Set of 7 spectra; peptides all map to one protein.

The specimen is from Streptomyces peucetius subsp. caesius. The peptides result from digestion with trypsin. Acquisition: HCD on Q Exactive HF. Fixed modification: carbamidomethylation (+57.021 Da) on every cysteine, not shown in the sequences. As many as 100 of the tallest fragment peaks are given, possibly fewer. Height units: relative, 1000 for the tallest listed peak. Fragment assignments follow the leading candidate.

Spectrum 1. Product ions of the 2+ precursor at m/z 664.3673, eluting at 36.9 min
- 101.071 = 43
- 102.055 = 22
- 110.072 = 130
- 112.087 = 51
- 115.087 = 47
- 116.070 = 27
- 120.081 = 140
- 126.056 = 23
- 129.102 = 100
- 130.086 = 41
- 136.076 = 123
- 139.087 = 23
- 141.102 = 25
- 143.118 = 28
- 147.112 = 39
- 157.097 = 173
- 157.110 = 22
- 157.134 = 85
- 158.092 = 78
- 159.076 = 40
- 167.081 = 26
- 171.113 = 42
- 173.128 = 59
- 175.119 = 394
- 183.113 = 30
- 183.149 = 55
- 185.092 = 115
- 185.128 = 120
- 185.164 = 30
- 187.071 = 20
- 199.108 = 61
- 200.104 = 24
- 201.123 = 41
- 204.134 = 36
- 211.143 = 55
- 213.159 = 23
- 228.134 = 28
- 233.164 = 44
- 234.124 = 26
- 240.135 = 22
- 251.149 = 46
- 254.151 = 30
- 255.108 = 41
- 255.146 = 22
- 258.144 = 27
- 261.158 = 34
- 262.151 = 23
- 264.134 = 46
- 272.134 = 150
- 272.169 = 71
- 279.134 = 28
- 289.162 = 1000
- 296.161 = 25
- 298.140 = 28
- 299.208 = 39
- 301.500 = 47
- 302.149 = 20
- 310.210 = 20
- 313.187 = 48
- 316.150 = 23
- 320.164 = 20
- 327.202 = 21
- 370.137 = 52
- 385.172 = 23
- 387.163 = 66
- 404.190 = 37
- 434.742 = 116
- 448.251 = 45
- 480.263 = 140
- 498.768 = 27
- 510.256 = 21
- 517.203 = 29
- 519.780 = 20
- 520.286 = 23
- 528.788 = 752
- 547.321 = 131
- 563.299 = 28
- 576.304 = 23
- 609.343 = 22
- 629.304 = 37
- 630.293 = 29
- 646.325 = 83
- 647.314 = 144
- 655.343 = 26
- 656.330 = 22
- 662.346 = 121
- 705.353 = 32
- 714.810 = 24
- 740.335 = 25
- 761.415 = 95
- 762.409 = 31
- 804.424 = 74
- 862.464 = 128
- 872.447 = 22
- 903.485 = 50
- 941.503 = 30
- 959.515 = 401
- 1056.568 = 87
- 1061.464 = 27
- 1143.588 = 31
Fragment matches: 175.119 = y1, 262.151 = y2, 448.251 = y4, 547.321 = y5, 662.346 = y6, 761.415 = y7, 862.464 = y8, 959.515 = y9, 480.263 = y9++, 1056.568 = y10, 528.788 = y10++, 185.128 = b2, 157.110 = y1-H2O, 158.092 = y1-NH3, 941.503 = y9-H2O, 519.780 = y10-H2O++, 563.299 = y11-H2O++, 254.151 = b3-H2O, 157.134 = a2, 296.161 = internal PPT, 298.140 = internal TVD-H2O, 316.150 = internal TVD, 510.256 = internal PPTVD, 112.087 = imm R-NH3, 520.286 = y10-H2O++ M+1
Assignment: LASPPTVDVSVSR, probability 99%

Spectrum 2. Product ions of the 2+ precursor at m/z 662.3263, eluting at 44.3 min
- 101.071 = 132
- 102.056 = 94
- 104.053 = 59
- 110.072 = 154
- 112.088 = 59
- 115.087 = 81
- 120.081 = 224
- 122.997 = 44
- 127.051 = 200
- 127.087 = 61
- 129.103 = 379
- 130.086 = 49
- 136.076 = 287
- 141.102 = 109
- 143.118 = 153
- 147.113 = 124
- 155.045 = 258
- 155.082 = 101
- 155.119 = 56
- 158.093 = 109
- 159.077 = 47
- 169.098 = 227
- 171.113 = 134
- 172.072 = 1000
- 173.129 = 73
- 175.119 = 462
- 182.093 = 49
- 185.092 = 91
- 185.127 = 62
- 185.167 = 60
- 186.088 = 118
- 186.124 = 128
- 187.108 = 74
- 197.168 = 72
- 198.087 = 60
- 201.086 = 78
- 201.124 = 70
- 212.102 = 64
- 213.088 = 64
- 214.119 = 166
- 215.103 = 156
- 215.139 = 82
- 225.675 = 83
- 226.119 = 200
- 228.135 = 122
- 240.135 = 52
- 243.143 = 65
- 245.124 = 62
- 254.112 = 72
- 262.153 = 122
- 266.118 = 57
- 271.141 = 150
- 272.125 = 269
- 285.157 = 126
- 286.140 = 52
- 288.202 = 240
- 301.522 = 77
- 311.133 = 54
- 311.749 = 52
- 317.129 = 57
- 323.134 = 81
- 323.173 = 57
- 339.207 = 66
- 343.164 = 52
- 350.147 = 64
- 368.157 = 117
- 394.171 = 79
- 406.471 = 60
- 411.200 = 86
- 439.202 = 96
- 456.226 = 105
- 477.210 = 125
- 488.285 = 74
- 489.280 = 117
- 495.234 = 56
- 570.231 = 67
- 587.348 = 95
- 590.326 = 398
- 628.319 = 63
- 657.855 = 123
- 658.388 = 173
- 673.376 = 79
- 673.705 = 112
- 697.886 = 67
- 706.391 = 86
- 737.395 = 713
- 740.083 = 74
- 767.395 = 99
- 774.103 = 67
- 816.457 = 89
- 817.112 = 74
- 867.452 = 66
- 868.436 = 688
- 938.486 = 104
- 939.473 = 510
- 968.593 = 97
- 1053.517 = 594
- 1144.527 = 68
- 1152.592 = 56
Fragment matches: 175.119 = y1, 262.153 = y2, 489.280 = y4, 590.326 = y5, 737.395 = y6, 868.436 = y7, 939.473 = y8, 1053.517 = y9, 1152.592 = y10, 172.072 = b2, 271.141 = b3, 456.226 = b5, 158.093 = y1-NH3, 245.124 = y2-NH3, 155.045 = b2-NH3, 254.112 = b3-NH3, 368.157 = b4-NH3, 570.231 = b6-NH3, 243.143 = a3, 173.129 = internal LS-CO, 186.088 = internal NA, 186.124 = internal NV-CO, 201.124 = internal LS, 214.119 = internal NV, 228.135 = internal NL, 285.157 = internal VNA, 317.129 = internal NAM, 104.053 = imm M, 112.088 = imm R-NH3, 120.081 = imm F
Assignment: GNVNAMFTNLSR, probability 99%

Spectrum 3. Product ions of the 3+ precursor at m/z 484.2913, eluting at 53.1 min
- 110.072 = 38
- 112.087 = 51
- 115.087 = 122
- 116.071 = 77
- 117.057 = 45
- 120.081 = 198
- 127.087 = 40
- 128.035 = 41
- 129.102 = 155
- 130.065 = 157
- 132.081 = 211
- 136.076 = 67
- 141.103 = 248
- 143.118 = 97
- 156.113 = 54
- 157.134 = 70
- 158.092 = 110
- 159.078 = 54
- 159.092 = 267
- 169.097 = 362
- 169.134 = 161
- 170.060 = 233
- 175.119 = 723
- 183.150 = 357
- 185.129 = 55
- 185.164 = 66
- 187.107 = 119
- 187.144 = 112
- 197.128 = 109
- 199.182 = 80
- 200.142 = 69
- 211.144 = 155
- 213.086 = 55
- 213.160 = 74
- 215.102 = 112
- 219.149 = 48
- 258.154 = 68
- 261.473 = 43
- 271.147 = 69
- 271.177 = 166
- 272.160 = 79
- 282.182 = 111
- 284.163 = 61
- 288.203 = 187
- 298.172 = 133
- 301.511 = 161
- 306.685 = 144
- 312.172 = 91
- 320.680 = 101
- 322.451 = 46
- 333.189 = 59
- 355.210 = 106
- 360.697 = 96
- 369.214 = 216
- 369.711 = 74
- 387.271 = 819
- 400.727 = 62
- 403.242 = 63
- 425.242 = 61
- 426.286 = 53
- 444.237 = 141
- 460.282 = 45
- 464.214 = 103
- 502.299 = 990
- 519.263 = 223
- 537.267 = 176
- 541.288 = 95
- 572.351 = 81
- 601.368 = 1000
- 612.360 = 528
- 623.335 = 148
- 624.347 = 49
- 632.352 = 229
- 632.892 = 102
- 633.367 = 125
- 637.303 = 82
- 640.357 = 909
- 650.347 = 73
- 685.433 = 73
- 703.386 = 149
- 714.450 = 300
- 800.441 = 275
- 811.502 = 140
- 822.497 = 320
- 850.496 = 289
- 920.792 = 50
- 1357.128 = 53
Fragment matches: 175.119 = y1, 288.203 = y2, 387.271 = y3, 502.299 = y4, 601.368 = y5, 714.450 = y6, 811.502 = y7, 632.892 = y11++, 444.237 = b3, 541.288 = b4, 271.147 = b4++, 640.357 = b5, 320.680 = b5++, 369.214 = b6++, 850.496 = b7, 158.092 = y1-NH3, 271.177 = y2-NH3, 623.335 = b5-NH3, 312.172 = b5-NH3++, 360.697 = b6-NH3++, 612.360 = a5, 822.497 = a7, 169.134 = internal PV-CO, 183.150 = internal PL-CO, 185.164 = internal LV-CO, 187.107 = internal VD-CO, 197.128 = internal PV, 211.144 = internal PL, 213.160 = internal LV, 215.102 = internal VD, 258.154 = internal TR, 355.210 = internal TRP, 425.242 = internal PLVD, 112.087 = imm R-NH3, 159.092 = imm W
Assignment: WTRPVPLVDVLR, probability 99%

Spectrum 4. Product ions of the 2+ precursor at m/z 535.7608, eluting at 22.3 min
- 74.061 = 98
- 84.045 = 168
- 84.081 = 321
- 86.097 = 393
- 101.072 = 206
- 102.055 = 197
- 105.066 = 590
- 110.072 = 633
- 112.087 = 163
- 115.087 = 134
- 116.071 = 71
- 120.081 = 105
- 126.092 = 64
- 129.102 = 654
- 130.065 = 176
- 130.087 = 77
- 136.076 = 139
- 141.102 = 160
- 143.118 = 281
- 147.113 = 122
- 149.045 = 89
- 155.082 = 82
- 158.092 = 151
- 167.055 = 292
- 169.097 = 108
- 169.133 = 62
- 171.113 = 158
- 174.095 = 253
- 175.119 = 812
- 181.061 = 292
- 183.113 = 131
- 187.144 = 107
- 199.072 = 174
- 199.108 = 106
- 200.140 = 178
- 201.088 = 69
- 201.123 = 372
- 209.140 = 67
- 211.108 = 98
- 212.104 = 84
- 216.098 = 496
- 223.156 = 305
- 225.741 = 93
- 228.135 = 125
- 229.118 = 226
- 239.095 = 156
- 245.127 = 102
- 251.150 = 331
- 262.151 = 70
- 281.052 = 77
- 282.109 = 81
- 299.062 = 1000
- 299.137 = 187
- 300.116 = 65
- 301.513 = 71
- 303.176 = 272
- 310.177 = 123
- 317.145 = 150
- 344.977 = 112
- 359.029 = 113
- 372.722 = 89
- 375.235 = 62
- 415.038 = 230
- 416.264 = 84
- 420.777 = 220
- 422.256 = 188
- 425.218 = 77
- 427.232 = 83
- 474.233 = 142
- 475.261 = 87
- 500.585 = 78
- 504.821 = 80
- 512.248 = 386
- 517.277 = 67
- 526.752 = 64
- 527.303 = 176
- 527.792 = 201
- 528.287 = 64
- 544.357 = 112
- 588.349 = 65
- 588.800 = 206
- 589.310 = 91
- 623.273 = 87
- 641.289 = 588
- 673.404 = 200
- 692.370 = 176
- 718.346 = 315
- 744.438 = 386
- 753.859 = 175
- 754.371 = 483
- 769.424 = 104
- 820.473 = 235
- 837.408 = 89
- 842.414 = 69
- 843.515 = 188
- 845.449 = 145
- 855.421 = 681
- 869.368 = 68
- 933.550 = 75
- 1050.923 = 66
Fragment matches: 175.119 = y1, 262.151 = y2, 425.218 = y3, 512.248 = y4, 641.289 = y5, 754.371 = y6, 855.421 = y7, 216.098 = b2, 317.145 = b3, 158.092 = y1-NH3, 245.127 = y2-NH3, 623.273 = y5-H2O, 837.408 = y7-H2O, 199.072 = b2-NH3, 299.137 = b3-H2O, 300.116 = b3-NH3, 526.752 = precursor-H2O++, 74.061 = imm T, 84.045 = imm E-H2O, 86.097 = imm L/I, 101.072 = imm Q, 102.055 = imm E, 112.087 = imm R-NH3, 136.076 = imm Y
Assignment: SQTIESYSR, probability 99%
Probable second peptide in the scan: EVVAEKLQR (2+), giving 229.118 = b2, 303.176 = y2, 416.264 = y3, 544.357 = y4, 673.404 = y5, 744.438 = y6

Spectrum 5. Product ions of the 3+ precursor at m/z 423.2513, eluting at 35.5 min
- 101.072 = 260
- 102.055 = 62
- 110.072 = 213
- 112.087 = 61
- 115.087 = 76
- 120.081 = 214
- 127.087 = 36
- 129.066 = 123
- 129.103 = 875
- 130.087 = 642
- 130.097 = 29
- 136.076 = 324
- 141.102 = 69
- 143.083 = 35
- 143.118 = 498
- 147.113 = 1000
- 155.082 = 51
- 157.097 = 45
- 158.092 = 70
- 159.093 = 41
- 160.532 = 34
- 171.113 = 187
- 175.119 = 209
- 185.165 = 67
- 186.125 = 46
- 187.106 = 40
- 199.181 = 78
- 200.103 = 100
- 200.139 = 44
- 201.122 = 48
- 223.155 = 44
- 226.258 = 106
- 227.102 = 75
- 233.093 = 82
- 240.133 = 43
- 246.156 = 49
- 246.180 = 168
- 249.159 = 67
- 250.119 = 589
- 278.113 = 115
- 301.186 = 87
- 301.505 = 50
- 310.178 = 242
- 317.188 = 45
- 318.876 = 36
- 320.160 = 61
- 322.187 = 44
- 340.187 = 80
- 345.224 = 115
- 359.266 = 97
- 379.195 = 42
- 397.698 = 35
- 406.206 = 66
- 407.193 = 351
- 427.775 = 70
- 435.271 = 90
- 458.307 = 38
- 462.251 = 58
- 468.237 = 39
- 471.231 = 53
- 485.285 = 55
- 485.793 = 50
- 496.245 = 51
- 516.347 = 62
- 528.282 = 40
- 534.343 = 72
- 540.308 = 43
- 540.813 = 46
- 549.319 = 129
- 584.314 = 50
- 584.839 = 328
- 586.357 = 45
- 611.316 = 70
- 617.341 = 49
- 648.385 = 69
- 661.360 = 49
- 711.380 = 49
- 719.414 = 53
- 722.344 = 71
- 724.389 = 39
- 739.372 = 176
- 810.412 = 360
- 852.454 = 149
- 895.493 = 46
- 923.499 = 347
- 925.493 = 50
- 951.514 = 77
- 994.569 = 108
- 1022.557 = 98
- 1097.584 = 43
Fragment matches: 147.113 = y1, 246.180 = y2, 359.266 = y3, 427.775 = y7++, 485.285 = y8++, 549.319 = y9++, 584.839 = y10++, 171.113 = b2, 1022.557 = b9, 129.103 = y1-H2O, 130.087 = y1-NH3, 540.308 = y9-H2O++, 540.813 = y9-NH3++, 143.118 = a2, 994.569 = a9, 340.187 = internal LPE, 471.231 = internal AQDR, 101.072 = imm Q, 102.055 = imm E, 112.087 = imm R-NH3
Assignment: VAQDRLPELVK, probability 99%

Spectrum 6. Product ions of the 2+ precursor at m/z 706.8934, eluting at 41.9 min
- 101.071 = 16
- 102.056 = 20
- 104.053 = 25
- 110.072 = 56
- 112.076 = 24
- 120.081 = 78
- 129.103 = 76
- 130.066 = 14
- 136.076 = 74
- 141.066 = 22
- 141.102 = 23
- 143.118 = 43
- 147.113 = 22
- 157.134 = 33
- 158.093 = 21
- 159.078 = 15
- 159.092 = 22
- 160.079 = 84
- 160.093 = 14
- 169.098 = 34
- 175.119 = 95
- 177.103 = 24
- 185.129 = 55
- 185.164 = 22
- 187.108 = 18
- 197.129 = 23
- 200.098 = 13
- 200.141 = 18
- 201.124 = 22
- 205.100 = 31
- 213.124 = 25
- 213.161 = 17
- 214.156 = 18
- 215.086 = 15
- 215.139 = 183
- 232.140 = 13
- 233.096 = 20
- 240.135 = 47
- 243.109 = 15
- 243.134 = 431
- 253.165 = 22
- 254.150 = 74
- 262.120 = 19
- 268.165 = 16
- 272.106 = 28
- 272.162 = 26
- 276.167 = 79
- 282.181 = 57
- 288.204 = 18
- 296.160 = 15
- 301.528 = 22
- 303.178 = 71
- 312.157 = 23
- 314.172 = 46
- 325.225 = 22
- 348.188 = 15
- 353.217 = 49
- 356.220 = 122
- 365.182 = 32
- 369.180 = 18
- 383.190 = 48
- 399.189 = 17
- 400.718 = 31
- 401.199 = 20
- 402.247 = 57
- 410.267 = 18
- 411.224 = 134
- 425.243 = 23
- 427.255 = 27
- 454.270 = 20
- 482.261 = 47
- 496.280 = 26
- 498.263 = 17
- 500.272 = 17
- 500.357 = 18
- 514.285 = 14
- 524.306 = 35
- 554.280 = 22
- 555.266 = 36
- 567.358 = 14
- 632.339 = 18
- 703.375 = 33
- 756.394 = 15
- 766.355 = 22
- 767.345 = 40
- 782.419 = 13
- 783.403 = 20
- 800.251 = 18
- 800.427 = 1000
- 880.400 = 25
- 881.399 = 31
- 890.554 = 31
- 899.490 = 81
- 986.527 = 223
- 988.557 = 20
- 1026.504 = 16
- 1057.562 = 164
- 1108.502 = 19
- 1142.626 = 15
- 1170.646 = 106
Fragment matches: 175.119 = y1, 232.140 = y2, 303.178 = y3, 402.247 = y4, 632.339 = y6, 703.375 = y7, 800.427 = y8, 400.718 = y8++, 899.490 = y9, 986.527 = y10, 1057.562 = y11, 1170.646 = y12, 243.134 = b2, 356.220 = b3, 427.255 = b4, 514.285 = b5, 158.093 = y1-NH3, 782.419 = y8-H2O, 783.403 = y8-NH3, 496.280 = b5-H2O, 215.139 = a2, 141.066 = internal AS-H2O, 141.102 = internal PA-CO, 157.134 = internal LA-CO, 159.078 = internal AS, 169.098 = internal PA, 185.129 = internal LA, 187.108 = internal SV, 197.129 = internal VP, 254.150 = internal LAS-H2O, 268.165 = internal VPA, 272.162 = internal LAS, 296.160 = internal ELA-H2O, 314.172 = internal ELA, 399.189 = internal PATE, 102.056 = imm E
Assignment: IELASVPATEVAGR, probability 99%

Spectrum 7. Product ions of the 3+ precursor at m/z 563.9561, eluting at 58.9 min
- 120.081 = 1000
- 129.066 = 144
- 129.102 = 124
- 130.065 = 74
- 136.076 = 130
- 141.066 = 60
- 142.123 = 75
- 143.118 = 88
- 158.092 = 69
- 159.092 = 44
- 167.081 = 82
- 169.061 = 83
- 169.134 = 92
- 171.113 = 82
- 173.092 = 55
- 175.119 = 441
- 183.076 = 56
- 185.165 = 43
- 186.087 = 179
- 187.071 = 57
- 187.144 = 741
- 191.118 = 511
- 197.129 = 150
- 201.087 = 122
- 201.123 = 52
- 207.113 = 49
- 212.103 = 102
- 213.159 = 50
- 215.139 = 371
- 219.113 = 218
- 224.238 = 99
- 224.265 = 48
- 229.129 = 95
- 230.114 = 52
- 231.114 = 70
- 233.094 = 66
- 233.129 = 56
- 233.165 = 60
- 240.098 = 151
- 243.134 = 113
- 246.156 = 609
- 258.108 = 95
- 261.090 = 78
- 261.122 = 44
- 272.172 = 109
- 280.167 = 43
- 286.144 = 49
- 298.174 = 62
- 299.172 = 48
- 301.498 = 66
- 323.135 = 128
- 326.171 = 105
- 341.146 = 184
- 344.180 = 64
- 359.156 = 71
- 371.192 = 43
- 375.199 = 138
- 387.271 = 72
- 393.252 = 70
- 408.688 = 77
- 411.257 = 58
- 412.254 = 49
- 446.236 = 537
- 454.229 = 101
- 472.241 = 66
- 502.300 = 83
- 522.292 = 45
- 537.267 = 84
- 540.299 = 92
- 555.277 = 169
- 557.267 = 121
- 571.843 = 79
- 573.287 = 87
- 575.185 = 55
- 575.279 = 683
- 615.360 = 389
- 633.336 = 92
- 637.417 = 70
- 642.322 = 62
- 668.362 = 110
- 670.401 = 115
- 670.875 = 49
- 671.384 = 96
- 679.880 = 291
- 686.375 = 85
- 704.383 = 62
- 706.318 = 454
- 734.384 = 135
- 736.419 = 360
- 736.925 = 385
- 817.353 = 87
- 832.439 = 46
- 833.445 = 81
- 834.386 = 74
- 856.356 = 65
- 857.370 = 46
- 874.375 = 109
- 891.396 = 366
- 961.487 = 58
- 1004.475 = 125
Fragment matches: 175.119 = y1, 246.156 = y2, 375.199 = y3, 446.236 = y4, 575.279 = y5, 706.318 = y6, 891.396 = y8, 1004.475 = y9, 215.139 = b2, 344.180 = b3, 472.241 = b4, 573.287 = b5, 686.375 = b6, 158.092 = y1-NH3, 229.129 = y2-NH3, 557.267 = y5-H2O, 817.353 = y7-NH3, 408.688 = y7-H2O++, 874.375 = y8-NH3, 197.129 = b2-H2O, 326.171 = b3-H2O, 454.229 = b4-H2O, 555.277 = b5-H2O, 668.362 = b6-H2O, 187.144 = a2, 143.118 = internal LG-CO, 171.113 = internal LG, 173.092 = internal EA-CO, 183.076 = internal EA-H2O, 186.087 = internal GQ, 201.087 = internal EA, 212.103 = internal QT-H2O, 230.114 = internal QT, 233.094 = internal ME-CO, 240.098 = internal EQ-H2O, 243.134 = internal IE, 258.108 = internal EQ, 261.090 = internal ME, 299.172 = internal LGQ, 341.146 = internal EQT-H2O, 359.156 = internal EQT, 371.192 = internal IEQ, 412.254 = internal LLGQ
Assignment: TIEQTLLGQMEAEAR, probability 99%

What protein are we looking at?
histidine kinase (OGH68_26245, A0ABY6IC89).

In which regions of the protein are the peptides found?
SQTIESYSR (230-238), TIEQTLLGQMEAEAR (386-400), VAQDRLPELVK (449-459), GNVNAMFTNLSR (510-521), WTRPVPLVDVLR (579-590), IELASVPATEVAGR (602-615), LASPPTVDVSVSR (676-688).

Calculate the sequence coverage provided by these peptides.
86 of its 1243 residues (7%).